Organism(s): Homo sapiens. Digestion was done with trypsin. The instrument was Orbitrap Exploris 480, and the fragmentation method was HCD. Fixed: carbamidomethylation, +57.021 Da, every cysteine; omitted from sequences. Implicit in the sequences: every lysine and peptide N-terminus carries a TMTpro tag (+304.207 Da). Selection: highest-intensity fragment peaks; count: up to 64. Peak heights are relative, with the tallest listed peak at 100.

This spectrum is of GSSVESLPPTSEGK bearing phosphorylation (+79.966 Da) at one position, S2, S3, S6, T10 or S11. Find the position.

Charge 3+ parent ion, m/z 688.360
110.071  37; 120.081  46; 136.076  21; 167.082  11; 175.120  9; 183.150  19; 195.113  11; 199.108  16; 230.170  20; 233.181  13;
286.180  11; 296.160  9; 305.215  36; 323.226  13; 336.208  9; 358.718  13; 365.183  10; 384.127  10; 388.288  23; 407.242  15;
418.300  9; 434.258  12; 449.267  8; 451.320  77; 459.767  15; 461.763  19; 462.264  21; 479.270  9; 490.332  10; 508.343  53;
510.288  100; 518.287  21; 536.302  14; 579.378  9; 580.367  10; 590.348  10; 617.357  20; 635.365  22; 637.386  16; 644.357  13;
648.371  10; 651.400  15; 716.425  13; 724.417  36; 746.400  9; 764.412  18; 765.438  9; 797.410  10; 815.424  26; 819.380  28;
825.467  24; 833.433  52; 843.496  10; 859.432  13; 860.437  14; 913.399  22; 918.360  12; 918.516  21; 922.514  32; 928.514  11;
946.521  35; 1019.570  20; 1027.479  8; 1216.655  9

site: S6 | peptide: GSSVES[+79.9663]LPPTSEGK. The evidence from b_3 at 536.302, b_4 at 635.365 and b_5 at 764.412 fits S6 and not S3. A fit to b_3 at 536.302, b_4 at 635.365 and b_5 at 764.412 is obtained with S6 and not with S2. S6 fits y_7²⁺ at 510.288, y_5 at 825.467 and y_6 at 922.514; the alternative, T10, fails to.

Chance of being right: 99%
Identified fragments:
- 195.113: int(PP)
- 199.108: int(PT)
- 296.160: int(PPT)
- 305.215: intact tag
- 449.267: b_2
- 451.320: y_1
- 461.763: y_6²⁺
- 462.264: y_6²⁺ iso1
- 490.332: y_2-H2O
- 508.343: y_2
- 510.288: y_7²⁺
- 518.287: b_3-H2O
- 536.302: b_3
- 617.357: b_4-H2O
- 635.365: b_4
- 637.386: y_3
- 724.417: y_4
- 746.400: b_5-H2O
- 764.412: b_5
- 825.467: y_5
- 833.433: b_6-H3PO4
- 913.399: b_6-H2O
- 922.514: y_6
- 946.521: b_7-H3PO4
- 1019.570: y_7